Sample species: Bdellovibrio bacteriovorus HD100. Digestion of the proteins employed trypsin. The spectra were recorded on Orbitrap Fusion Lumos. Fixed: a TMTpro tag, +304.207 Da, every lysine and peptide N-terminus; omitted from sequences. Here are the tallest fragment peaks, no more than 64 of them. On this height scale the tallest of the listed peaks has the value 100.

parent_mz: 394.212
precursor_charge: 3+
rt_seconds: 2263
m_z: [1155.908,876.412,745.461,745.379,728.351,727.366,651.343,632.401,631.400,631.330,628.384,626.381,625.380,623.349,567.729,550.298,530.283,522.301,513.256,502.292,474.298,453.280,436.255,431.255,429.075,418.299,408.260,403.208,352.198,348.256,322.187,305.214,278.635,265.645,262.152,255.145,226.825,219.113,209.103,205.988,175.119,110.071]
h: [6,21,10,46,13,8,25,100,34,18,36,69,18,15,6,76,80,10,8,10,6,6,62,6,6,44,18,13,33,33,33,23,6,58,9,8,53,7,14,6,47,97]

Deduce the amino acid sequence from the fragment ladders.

At charge 3+, a precursor m/z of 394.212 gives a neutral mass of 1179.614 Da.

The y series is read from the C-terminus and starts from water plus a proton (19.018):
y1 175.119: +156.101 = R
y2 322.187: +147.068 = F
y4 530.283: +208.096 = possibly A + H
y5 631.330: +101.047 = T
y6 745.379: +114.049 = N
MH+ minus the last y ion: 435.24 = M with the terminal +304.21

Take a proton (1.007) as the start and read the b series from the N-terminus:
b1 436.255: +435.248 = M with the terminal +304.21
b2 550.298: +114.043 = N
b3 651.343: +101.045 = T

Together the steps give MNT[gap 208.096]FR, with each open stretch written as its mass.

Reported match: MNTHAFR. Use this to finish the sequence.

208.096 = HA (calculated 208.096)
The peptide's calculated mass is 1179.614 Da.

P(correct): 99%
Peak labels:
m/z 110.07: imm. H
m/z 175.12: y1
m/z 209.10: internal HA
m/z 219.11: internal AF
m/z 265.65: y4^2
m/z 305.21: intact tag
m/z 322.19: y2
m/z 408.26: a1
m/z 436.26: b1
m/z 513.26: y4-NH3
m/z 522.30: a2
m/z 530.28: y4
m/z 550.30: b2
m/z 623.35: a3
m/z 631.33: y5
m/z 651.34: b3
m/z 727.37: y6-H2O
m/z 728.35: y6-NH3
m/z 745.38: y6